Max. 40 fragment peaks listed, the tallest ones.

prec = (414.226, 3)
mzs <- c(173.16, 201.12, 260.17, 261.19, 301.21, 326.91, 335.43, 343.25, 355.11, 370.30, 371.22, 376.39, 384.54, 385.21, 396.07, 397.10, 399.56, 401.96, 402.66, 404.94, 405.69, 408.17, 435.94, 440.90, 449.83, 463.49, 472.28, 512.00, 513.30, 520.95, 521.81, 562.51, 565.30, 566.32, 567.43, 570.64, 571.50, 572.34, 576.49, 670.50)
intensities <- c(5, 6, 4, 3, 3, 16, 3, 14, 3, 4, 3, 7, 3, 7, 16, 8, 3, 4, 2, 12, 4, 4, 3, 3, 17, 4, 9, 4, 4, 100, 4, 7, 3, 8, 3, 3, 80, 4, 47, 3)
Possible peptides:
- VTDRPTVEPAR (99%)
Chemical formula: C52H89N17O18 | Calculated monoisotopic mass: 1239.6571 Da | Intensity explained: 57% | Bonds covered: 5 of 10 | Stretches of unproven order: R4-T6, V7-E8, P9-R11
Ion assignments: 173.16 -> a2, 201.12 -> b2, 326.91 -> b6-H2O^2, 343.25 -> y3, 449.83 -> b8^2, 463.49 -> y8^2, 472.28 -> y4 or b4, 520.95 -> y9^2, 571.50 -> y10^2, 670.50 -> b6

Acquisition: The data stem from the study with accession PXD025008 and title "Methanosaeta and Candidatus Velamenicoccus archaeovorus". Sample conditions: run type: fraction series; organism: Methanosaeta and Candidatus Velamenicoccus archaeovorus (enrichment culture); material: cells; medium: methanogenic medium with limonene as carbon source; fraction: gel slice 01. The digest was prepared with trypsin. MS2 spectra: CID, acquired on LTQ Orbitrap Velos. Fragment m/z values are accurate only to about 0.5.